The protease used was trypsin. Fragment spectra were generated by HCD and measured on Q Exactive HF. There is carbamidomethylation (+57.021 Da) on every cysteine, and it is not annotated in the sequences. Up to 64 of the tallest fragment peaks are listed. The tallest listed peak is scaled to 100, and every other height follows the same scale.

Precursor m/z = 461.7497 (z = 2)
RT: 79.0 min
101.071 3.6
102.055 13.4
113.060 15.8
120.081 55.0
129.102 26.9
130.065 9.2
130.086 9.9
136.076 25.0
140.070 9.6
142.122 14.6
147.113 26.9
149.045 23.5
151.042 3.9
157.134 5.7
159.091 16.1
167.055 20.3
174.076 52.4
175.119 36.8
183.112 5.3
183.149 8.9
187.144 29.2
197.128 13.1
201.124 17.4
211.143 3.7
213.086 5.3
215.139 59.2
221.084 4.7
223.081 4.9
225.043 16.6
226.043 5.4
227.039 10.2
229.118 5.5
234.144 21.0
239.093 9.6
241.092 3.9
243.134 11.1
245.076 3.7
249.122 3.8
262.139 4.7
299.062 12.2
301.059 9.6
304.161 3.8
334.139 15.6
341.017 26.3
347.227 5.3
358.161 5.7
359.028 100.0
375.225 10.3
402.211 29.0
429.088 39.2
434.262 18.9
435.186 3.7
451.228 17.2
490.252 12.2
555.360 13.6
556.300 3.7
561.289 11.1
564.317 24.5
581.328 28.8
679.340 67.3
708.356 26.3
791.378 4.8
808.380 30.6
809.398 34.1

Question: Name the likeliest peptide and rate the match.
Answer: ITFADIDK
Chance of being right: 0.99

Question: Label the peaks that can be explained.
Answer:
* 120.081 = imm(F)
* 129.102 = y1-H2O
* 130.086 = y1-NH3
* 147.113 = y1
* 187.144 = a2
* 197.128 = b2-H2O
* 215.139 = b2
* 262.139 = y2
* 334.139 = internal-FAD
* 375.225 = y3
* 435.186 = internal-TFAD
* 490.252 = y4
* 561.289 = y5
* 708.356 = y6
* 809.398 = y7

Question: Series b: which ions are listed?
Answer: b2.

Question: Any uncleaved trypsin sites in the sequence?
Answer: No.